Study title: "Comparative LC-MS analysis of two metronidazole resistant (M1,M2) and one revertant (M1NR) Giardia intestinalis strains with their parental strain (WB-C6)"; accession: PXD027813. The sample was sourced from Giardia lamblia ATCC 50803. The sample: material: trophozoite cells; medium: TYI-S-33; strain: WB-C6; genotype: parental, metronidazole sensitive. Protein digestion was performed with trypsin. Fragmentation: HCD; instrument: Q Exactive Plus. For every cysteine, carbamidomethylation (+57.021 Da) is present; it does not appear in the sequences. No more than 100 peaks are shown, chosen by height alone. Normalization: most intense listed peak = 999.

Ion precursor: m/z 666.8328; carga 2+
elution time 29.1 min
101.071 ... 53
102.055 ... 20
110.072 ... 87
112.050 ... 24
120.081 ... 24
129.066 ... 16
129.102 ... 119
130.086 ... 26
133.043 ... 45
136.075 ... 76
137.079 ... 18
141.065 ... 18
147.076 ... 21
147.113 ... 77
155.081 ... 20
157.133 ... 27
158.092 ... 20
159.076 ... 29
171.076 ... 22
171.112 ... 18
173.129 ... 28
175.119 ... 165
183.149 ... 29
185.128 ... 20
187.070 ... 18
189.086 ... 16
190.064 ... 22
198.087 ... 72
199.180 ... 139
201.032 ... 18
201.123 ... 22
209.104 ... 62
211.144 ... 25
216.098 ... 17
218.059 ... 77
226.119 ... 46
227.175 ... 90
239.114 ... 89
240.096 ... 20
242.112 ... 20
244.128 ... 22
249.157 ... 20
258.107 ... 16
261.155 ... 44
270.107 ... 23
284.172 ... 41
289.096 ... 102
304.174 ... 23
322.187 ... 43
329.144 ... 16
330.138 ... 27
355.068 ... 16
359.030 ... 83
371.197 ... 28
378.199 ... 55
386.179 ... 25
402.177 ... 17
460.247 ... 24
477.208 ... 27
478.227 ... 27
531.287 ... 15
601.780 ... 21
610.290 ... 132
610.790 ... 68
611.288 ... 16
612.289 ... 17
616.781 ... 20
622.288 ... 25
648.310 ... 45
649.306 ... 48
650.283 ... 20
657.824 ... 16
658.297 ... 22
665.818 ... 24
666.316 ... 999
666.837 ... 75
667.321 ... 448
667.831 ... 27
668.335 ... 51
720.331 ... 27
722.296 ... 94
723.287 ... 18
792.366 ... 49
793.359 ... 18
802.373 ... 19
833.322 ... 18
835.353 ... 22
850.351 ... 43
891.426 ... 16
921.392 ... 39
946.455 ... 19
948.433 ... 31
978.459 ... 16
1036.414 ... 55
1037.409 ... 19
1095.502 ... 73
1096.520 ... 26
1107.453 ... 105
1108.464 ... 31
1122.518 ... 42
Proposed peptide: LPGSSVCTAAQNK
Confidence: 99%
Modifications: only the fixed ones
Elemental formula: C54H93N17O20S
Precursor error: +0.5 ppm
Backbone bonds with an ion: 9 of 12
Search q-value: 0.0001
Measured neutral mass: 1331.651 Da
What each peak is: 147.113 (y1), 261.155 (y2), 460.247 (y4), 531.287 (y5), 792.366 (y7), 891.426 (y8), 978.459 (y9), 1122.518 (y11), 610.290 (y12++), 211.144 (b2), 802.373 (b8), 129.102 (y1-H2O), 130.086 (y1-NH3), 244.128 (y2-NH3), 601.780 (y12-NH3++), 183.149 (a2), 657.824 (precursor-H2O++), 101.071 (imm. Q), 133.043 (imm. C(cam)), 610.790 (y12++ 13C), 611.288 (y12++ 13C2)